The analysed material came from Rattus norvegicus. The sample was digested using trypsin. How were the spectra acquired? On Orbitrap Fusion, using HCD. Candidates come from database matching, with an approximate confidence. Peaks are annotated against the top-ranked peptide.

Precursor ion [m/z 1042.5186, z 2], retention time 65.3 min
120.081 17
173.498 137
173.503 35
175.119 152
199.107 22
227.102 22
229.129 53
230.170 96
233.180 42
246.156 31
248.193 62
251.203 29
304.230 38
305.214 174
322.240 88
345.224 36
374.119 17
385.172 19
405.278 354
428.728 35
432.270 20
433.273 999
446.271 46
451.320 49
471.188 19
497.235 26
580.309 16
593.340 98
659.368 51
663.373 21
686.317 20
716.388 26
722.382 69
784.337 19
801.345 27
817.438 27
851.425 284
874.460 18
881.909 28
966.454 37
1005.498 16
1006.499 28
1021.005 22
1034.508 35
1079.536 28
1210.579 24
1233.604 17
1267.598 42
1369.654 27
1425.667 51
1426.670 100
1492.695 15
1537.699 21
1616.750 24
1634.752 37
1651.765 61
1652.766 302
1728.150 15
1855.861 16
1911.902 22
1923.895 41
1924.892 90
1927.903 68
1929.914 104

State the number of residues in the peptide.
16 residues.

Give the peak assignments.
- y1 +R, 175.119
- y2 +A, 246.156
- y3 +V, 345.224
- y4 +T, 446.271
- y5 +F, 593.340
- y6 +E, 722.382
- y7 +E, 851.425
- y8 +D, 966.454
- y9 +I, 1079.536
- y10 +M, 1210.579
- y11 +G, 1267.598
- y13 +GT, 1425.667
- y15 +PE, 1651.765
- b1 +(tmtpro)-Q, 433.273
- b3 +PE, 659.368
- b4 +G, 716.388
- b5 +T, 817.438
- b6 +G, 874.460
- b7 +M, 1005.498
- b9 +ID, 1233.604
- y2-NH3, 229.129
- a1, 405.278
- int(PE-CO), 199.107
- int(PE), 227.102
- int(DEE), 374.119
- int(PEGT), 385.172
- immonium F, 120.081
- cleaved tag, 305.214

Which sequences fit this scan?
(tmtpro)-QPEGTGMIDEEFTVAR, probability 0.99

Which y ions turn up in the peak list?
y1, y2, y3, y4, y5, y6, y7, y8, y9, y10, y11, y13 and y15.

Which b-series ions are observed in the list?
b1, b3, b4, b5, b6, b7 and b9.

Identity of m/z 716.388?
m/z: 716.388 | Ion: b4 | Description: the first 4 residues (QPEG), charge 1+

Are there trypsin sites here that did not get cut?
No missed sites.